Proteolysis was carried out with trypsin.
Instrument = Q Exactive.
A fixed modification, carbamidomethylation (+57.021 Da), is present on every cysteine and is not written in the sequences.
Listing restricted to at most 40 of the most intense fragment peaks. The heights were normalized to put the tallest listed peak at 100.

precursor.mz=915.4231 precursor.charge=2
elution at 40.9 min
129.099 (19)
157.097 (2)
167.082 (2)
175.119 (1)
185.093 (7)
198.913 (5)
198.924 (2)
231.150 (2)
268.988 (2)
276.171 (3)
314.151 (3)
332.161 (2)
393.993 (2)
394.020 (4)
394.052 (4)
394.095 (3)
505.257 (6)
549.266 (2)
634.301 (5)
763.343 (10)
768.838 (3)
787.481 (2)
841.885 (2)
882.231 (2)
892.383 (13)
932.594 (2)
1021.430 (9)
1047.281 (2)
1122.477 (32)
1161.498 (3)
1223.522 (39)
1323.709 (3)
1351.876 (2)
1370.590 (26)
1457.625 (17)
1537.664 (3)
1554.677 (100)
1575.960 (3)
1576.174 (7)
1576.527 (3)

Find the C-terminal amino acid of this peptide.
Arginine, written R.

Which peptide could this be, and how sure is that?
1. FKPSFTTEEEEAVCR (confidence 99%)

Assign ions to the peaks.
157.097 = internal PS-CO, 167.082 = internal PS-H2O, 175.119 = y1, 185.093 = internal PS, 276.171 = b2, 314.151 = internal PSF-H2O, 332.161 = internal PSF, 505.257 = y4, 634.301 = y5, 763.343 = y6, 768.838 = y13-H2O^2+, 841.885 = y14^2+, 892.383 = y7, 1021.430 = y8, 1122.477 = y9, 1223.522 = y10, 1370.590 = y11, 1457.625 = y12, 1537.664 = y13-NH3, 1554.677 = y13

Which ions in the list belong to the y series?
y1, y4, y5, y6, y7, y8, y9, y10, y11, y12, y13 and y14.